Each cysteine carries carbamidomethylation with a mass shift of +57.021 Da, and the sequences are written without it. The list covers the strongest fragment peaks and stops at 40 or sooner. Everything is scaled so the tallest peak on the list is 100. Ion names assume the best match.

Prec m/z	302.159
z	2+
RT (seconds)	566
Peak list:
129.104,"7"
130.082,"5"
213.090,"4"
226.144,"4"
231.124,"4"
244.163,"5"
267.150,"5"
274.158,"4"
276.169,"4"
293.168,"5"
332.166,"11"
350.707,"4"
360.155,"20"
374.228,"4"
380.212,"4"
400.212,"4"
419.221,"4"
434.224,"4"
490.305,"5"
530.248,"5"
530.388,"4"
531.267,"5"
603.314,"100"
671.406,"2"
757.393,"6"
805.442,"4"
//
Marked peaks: 244.163 (y2), 360.155 (b5)
Match: GSGGTPK (uncertain, 60%) or anything else (uncertain, 40%)
Precursor neutral mass: 602.303 Da

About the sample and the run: The peptides come from proteins digested with trypsin.